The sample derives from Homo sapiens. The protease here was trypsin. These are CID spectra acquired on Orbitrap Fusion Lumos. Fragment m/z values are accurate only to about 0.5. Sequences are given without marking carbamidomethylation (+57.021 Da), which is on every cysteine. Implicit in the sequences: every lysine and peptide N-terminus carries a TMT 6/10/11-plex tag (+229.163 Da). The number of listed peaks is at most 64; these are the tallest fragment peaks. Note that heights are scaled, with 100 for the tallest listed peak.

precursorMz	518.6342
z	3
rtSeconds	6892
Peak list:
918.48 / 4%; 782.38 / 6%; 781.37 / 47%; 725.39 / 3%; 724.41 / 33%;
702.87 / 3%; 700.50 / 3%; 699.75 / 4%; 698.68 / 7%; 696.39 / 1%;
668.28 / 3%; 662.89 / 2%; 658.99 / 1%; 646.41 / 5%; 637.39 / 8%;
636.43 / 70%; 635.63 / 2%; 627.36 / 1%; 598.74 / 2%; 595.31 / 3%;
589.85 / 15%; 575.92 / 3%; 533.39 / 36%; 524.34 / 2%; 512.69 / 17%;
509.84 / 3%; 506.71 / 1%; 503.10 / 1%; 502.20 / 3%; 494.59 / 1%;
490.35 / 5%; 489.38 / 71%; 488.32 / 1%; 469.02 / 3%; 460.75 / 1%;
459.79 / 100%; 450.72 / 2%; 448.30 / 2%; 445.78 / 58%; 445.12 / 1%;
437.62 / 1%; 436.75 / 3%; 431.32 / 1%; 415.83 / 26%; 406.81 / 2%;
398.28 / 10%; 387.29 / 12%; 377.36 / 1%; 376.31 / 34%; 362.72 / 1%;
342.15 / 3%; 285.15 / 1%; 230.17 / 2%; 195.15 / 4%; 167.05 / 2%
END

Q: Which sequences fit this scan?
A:
1) AFFEGHFLK: 99%

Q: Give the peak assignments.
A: 376.31 [y1], 377.36 [y1 isotope], 387.29 [y4++], 415.83 [y5++], 450.72 [b6-H2O++], 459.79 [b6++], 489.38 [y2], 490.35 [y2 isotope], 512.69 [precursor-H2O+++], 533.39 [b7++], 589.85 [b8++], 595.31 [b3], 636.43 [y3], 637.39 [y3 isotope], 724.41 [b4], 725.39 [b4 isotope], 781.37 [b5], 782.38 [b5 isotope], 918.48 [b6]